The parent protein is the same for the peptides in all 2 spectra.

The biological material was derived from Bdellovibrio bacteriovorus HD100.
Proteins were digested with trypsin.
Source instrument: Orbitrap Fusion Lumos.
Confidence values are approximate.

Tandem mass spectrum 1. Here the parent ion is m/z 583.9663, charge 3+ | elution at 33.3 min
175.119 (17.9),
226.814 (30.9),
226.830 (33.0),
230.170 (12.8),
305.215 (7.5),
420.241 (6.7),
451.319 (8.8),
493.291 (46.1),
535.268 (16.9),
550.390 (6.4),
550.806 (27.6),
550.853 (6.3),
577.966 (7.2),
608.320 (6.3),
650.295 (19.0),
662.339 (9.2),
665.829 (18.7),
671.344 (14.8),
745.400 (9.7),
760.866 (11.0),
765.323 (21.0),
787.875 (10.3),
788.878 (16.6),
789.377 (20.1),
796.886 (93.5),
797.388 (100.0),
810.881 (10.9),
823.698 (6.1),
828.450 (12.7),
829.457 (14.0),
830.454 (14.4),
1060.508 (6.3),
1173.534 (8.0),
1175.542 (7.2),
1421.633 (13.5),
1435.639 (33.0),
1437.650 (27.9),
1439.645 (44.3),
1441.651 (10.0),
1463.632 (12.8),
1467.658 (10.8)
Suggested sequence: (tmtpro)-DDDDGK(tmtpro)SYAR
Posterior probability: 99%
Next best: -
Assignments:
y1	175.119
whole tag	305.215
b1	420.241
y6++	493.291
b2	535.268
y7++	550.806
precursor-H2O+++	577.966
y8++	608.320
b3	650.295
b7-H2O++	662.339
y9++	665.829
b7++	671.344
b4	765.323

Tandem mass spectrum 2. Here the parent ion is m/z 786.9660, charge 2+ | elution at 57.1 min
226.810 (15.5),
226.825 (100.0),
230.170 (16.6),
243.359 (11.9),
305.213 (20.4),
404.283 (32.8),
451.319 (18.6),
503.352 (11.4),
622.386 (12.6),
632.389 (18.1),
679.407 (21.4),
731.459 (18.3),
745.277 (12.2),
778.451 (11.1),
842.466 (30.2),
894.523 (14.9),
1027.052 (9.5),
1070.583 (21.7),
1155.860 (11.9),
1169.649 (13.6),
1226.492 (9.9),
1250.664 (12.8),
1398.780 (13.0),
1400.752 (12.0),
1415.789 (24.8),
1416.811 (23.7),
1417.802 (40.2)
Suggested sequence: (tmtpro)-VVEVYGNGK(tmtpro)
Posterior probability: 99%
Next best: -
Assignments:
whole tag	305.213
b1	404.283
y1	451.319
b2	503.352
y3	622.386
b3	632.389
y4	679.407
b4	731.459
precursor-NH3++	778.451
y5	842.466
b5	894.523
y7	1070.583
y8	1169.649

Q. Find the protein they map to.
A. Bdellovibrio beta-sandwich domain-containing protein (Bd1044, Q6MP24).

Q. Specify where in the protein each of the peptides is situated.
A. VVEVYGNGK (218-226), DDDDGKSYAR (406-415).

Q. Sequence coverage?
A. Coverage = 19/481 residues = 4%.